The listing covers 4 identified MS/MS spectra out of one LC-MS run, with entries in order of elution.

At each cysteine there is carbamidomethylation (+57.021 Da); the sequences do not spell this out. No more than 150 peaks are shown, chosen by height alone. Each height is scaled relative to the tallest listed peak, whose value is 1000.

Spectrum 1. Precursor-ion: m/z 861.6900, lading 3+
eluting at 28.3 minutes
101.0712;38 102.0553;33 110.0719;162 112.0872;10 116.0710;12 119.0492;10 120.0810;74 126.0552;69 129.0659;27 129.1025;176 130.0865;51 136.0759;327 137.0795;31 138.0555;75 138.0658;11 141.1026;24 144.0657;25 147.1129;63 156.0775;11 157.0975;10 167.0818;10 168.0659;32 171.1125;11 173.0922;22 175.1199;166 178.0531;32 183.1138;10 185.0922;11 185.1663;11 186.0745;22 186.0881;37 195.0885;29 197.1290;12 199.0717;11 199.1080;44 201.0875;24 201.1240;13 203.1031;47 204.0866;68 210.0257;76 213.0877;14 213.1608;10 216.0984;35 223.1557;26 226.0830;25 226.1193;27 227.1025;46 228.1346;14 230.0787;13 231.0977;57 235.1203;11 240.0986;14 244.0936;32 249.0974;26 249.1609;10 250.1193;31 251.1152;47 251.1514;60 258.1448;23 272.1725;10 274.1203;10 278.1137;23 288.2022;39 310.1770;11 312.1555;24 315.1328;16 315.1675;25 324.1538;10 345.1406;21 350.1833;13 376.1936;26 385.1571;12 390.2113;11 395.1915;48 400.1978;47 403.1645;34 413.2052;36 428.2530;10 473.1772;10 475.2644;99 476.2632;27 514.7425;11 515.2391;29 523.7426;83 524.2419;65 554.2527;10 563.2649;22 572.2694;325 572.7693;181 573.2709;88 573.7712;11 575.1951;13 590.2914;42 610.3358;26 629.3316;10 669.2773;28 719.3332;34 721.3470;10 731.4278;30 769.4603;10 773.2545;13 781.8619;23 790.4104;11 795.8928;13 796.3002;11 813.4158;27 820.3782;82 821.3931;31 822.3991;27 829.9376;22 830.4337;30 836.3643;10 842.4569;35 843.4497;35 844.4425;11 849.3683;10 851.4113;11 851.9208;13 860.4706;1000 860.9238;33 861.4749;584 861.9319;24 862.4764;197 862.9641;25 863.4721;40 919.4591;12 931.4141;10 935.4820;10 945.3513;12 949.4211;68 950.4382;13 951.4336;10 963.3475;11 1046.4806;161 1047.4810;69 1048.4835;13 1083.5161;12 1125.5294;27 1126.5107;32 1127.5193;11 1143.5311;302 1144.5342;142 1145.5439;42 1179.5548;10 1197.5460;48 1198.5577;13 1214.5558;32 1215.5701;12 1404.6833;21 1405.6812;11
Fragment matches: 175.1199 is y1, 376.1936 is y3, 475.2644 is y4, 590.2914 is y5, 719.3332 is y6, 820.3782 is y7, 949.4211 is y8, 1046.4806 is y9, 523.7426 is y9 2+, 1143.5311 is y10, 572.2694 is y10 2+, 1214.5558 is y11, 231.0977 is b2, 345.1406 is b3, 575.1951 is b5, 963.3475 is b9, 931.4141 is y8-H2O, 514.7425 is y9-H2O 2+, 1125.5294 is y10-H2O, 1126.5107 is y10-NH3, 563.2649 is y10-H2O 2+, 1197.5460 is y11-NH3, 213.0877 is b2-H2O, 773.2545 is b7-H2O, 945.3513 is b9-H2O, 203.1031 is a2, 173.0922 is internal-TA, 199.1080 is internal-PE-CO, 201.0875 is internal-AE, 216.0984 is internal-EN-CO, 226.0830 is internal-EN-H2O, 227.1025 is internal-PE, 230.0787 is internal-NN(+0.98), 244.0936 is internal-EN, 250.1193 is internal-NY-CO, 278.1137 is internal-NY, 315.1328 is internal-AEN, 324.1538 is internal-PPE, 395.1915 is internal-APPE, 669.2773 is internal-PPETED, 102.0553 is imm. E, 112.0872 is imm. R-NH3, 136.0759 is imm. Y, 137.0795 is imm. Y isotope, 476.2632 is y4 isotope, 524.2419 is y9 2+ isotope, 572.7693 is y10 2+ isotope, 573.2709 is y10 2+ 2nd isotope, 573.7712 is y10 2+ 3rd isotope, 1047.4810 is y9 isotope, 1048.4835 is y9 2nd isotope, 1127.5193 is y10-NH3 isotope, 1144.5342 is y10 isotope, 1145.5439 is y10 2nd isotope, 1198.5577 is y11-NH3 isotope
Possible sequences:
* TENN(+0.98)DSETAENYAPPETEDVSNR [90%]
* TEN(+0.98)NDSETAENYAPPETEDVSNR [5%]
Neutral mass: 2582.048 Da
Residues whose order the peaks leave open: T1-E2, N4-D5, S6-A9, E10-Y12, S21-N22

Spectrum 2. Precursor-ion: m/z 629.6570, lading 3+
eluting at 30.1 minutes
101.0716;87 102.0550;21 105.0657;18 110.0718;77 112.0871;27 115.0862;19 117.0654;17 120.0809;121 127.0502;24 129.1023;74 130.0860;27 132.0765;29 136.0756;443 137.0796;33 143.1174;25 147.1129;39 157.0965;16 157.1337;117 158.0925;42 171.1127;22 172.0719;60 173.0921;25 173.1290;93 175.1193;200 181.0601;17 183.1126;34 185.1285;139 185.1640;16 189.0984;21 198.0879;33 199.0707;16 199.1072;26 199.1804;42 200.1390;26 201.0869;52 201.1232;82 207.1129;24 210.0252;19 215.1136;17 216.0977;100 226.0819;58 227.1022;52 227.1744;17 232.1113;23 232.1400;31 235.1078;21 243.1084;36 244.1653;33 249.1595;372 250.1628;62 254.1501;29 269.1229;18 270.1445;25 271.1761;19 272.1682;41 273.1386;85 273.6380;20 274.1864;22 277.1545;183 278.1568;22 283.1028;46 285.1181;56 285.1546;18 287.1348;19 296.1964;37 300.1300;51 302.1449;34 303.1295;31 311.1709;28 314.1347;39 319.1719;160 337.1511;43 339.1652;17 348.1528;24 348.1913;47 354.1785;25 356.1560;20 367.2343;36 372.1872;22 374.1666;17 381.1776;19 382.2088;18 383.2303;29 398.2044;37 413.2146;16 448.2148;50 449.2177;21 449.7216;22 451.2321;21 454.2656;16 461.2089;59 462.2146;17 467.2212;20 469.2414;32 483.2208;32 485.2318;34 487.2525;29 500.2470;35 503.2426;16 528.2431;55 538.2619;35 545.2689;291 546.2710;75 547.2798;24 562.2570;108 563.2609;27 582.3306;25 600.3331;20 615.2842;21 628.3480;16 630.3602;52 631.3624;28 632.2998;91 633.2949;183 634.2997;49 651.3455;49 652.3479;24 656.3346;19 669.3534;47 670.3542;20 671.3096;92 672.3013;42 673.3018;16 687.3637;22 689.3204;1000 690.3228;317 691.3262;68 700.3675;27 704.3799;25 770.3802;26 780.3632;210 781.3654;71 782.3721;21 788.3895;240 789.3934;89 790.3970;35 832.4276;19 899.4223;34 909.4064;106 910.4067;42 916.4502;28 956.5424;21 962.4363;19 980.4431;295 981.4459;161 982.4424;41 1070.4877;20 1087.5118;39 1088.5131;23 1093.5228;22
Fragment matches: 175.1193 is y1, 232.1400 is y2, 319.1719 is y3, 448.2148 is y4, 545.2689 is y5, 273.1386 is y5 2+, 632.2998 is y6, 689.3204 is y7, 788.3895 is y8, 916.4502 is y9, 1087.5118 is y11, 185.1285 is b2, 487.2525 is b5, 600.3331 is b6, 687.3637 is b7, 158.0925 is y1-NH3, 215.1136 is y2-NH3, 302.1449 is y3-NH3, 216.0977 is y4-NH3 2+, 528.2431 is y5-NH3, 671.3096 is y7-H2O, 672.3013 is y7-NH3, 770.3802 is y8-H2O, 899.4223 is y9-NH3, 449.7216 is y9-H2O 2+, 1070.4877 is y11-NH3, 254.1501 is b3-H2O, 382.2088 is b4-H2O, 469.2414 is b5-H2O, 582.3306 is b6-H2O, 669.3534 is b7-H2O, 157.1337 is a2, 244.1653 is a3, 129.1023 is internal-VG-CO, 143.1174 is internal-IG-CO, 157.0965 is internal-VG, 171.1127 is internal-IG, 172.0719 is internal-GN, 173.1290 is internal-SL-CO, 183.1126 is internal-SL-H2O, 199.1072 is internal-PE-CO, 201.1232 is internal-SL, 227.1022 is internal-PE, 243.1084 is internal-NQ, 269.1229 is internal-ASQ-H2O, 285.1181 is internal-SQS-H2O, 285.1546 is internal-IGN, 287.1348 is internal-ASQ, 300.1300 is internal-GNQ, 303.1295 is internal-SQS, 314.1347 is internal-SPE, 372.1872 is internal-SIGN, 374.1666 is internal-ASQS, 413.2146 is internal-IGNQ, 101.0716 is imm. Q, 102.0550 is imm. E, 112.0871 is imm. R-NH3, 273.6380 is y5 2+ isotope, 449.2177 is y4 isotope, 546.2710 is y5 isotope, 670.3542 is b7-H2O isotope, 673.3018 is y7-NH3 isotope, 690.3228 is y7 isotope, 691.3262 is y7 2nd isotope, 789.3934 is y8 isotope, 790.3970 is y8 2nd isotope, 1088.5131 is y11 isotope
Possible sequences:
* LASQSLSIGNQVGSPESGR [99%]
Neutral mass: 1885.949 Da
Residues whose order the peaks leave open: L1-A2, S3-S5, G9-N10
Probable second peptide in the scan: YLAEFATGNDR, 2+, precursor 628.80. Ions: 277.1545 is b2, 348.1913 is b3, 461.2089 is y4, 562.2570 is y5, 633.2949 is y6, 780.3632 is y7, 909.4064 is y8, 980.4431 is y9, 1093.5228 is y10

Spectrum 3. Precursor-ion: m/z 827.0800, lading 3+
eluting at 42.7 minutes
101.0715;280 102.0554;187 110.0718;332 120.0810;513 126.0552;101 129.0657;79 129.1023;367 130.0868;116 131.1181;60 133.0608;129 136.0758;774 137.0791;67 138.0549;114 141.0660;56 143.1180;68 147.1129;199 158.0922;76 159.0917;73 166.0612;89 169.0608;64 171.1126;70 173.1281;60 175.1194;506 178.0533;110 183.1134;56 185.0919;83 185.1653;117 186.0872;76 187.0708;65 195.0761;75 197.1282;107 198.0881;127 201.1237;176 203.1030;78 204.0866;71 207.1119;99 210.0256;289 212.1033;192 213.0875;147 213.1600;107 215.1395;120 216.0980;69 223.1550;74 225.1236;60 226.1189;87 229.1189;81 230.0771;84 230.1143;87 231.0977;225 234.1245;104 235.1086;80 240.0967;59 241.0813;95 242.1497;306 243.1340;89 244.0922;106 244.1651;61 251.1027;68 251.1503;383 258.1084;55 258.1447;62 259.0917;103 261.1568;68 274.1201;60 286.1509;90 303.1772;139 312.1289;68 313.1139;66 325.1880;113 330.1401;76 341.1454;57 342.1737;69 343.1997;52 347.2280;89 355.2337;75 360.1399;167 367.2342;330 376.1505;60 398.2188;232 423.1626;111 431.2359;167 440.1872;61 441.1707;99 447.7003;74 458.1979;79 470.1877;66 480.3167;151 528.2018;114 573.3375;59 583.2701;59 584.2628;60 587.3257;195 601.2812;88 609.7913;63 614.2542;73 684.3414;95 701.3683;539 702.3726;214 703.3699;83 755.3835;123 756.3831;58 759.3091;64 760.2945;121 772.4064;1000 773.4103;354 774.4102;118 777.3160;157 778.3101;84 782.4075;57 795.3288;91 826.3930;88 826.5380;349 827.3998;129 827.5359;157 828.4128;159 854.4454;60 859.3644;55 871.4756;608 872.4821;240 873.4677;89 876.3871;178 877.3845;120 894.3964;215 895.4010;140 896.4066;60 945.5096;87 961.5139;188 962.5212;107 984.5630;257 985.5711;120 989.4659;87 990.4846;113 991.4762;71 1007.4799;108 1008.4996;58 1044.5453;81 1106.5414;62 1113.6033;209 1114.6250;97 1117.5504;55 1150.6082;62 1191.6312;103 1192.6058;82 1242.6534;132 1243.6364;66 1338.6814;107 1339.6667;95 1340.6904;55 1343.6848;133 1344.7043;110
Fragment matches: 175.1194 is y1, 303.1772 is y2, 431.2359 is y3, 1114.6250 is y9, 1344.7043 is y11, 186.0872 is b2, 330.1401 is b4, 458.1979 is b5, 795.3288 is b8, 894.3964 is b9, 1007.4799 is b10, 286.1509 is y2-NH3, 169.0608 is b2-NH3, 312.1289 is b4-H2O, 313.1139 is b4-NH3, 440.1872 is b5-H2O, 441.1707 is b5-NH3, 528.2018 is b6-NH3, 614.2542 is b7-H2O, 777.3160 is b8-H2O, 876.3871 is b9-H2O, 989.4659 is b10-H2O, 101.0715 is a1, 158.0922 is a2, 325.1880 is internal-LQT-H2O, 343.1997 is internal-LQT, 360.1399 is internal-TEE, 102.0554 is imm. E, 136.0758 is imm. Y, 137.0791 is imm. Y isotope, 877.3845 is b9-H2O isotope, 895.4010 is b9 isotope, 896.4066 is b9 2nd isotope
Possible sequences:
* QGGSQSSYVLQTEELVVN(+0.98)KQQR [85%]
Neutral mass: 2478.218 Da
Residues whose order the peaks leave open: Q1-G2, G3-S4, S6-Y8, T12-E13, E14-K19

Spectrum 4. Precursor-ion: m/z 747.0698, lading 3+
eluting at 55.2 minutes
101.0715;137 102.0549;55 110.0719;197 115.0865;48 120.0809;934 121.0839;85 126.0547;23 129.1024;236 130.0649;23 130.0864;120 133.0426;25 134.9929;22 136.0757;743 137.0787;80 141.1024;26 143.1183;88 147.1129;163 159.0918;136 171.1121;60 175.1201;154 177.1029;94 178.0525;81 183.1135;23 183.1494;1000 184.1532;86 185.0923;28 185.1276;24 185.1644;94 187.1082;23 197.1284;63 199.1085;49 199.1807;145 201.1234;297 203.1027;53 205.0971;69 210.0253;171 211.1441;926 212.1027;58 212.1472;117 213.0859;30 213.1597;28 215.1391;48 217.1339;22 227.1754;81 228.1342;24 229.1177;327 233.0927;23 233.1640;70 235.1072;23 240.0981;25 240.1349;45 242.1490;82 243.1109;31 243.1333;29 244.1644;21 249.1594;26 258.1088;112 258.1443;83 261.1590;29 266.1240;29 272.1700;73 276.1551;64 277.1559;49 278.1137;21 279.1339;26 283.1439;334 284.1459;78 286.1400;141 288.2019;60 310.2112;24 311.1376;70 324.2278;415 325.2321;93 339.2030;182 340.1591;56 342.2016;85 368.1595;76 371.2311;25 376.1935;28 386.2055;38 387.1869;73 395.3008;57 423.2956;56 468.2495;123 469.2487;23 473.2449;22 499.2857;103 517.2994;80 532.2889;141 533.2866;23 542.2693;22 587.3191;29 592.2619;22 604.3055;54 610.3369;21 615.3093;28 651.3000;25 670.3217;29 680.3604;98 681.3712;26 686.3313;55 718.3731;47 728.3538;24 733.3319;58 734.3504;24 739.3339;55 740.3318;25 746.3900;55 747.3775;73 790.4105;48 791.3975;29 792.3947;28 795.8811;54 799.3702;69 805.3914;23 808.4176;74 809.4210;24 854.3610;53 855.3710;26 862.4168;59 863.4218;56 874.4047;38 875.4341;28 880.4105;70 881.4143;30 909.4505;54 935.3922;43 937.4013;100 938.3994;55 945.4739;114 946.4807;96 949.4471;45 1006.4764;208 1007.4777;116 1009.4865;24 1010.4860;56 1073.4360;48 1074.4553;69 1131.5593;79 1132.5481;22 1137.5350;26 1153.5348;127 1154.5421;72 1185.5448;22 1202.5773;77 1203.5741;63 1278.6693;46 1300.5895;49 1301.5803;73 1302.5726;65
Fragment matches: 147.1129 is y1, 276.1551 is y2, 517.2994 is y4, 680.3604 is y5, 808.4176 is y6, 945.4739 is y7, 473.2449 is y7 2+, 1131.5593 is y8, 211.1441 is b2, 324.2278 is b3, 423.2956 is b4, 129.1024 is y1-H2O, 130.0864 is y1-NH3, 258.1443 is y2-H2O, 386.2055 is y3-H2O, 387.1869 is y3-NH3, 499.2857 is y4-H2O, 790.4105 is y6-H2O, 791.3975 is y6-NH3, 183.1494 is a2, 395.3008 is a4, 185.1644 is internal-LV-CO, 197.1284 is internal-VP, 199.1807 is internal-IL-CO, 213.1597 is internal-LV, 227.1754 is internal-IL, 240.0981 is internal-QE-H2O, 242.1490 is internal-LQ, 249.1594 is internal-YL-CO, 258.1088 is internal-QE, 266.1240 is internal-HQ, 277.1559 is internal-YL, 310.2112 is internal-LVP, 339.2030 is internal-PLQ, 542.2693 is internal-HQYL, 615.3093 is internal-PLQEF, 101.0715 is imm. Q, 102.0549 is imm. E, 110.0719 is imm. H, 120.0809 is imm. F, 136.0757 is imm. Y, 159.0918 is imm. W, 121.0839 is imm. F isotope, 137.0787 is imm. Y isotope, 184.1532 is a2 isotope, 212.1472 is b2 isotope, 325.2321 is b3 isotope, 792.3947 is y6-NH3 isotope, 809.4210 is y6 isotope, 946.4807 is y7 isotope
Possible sequences:
* PILVPLQEFAWHQYLQEK [99%]
Neutral mass: 2238.188 Da
Residues whose order the peaks leave open: P1-I2, P5-A10, L15-Q16
Probable second peptide in the scan: FYGLDLYGGLHM(+15.99)DFWCAR, 3+, precursor 746.34. Ions: 175.1201 is y1, 311.1376 is b2, 368.1595 is b3, 592.2619 is y4, 739.3339 is y5, 854.3610 is y6

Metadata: This one is from Homo sapiens. Recorded for this sample: material: ejaculated spermatozoa. Fragmentation was carried out by HCD.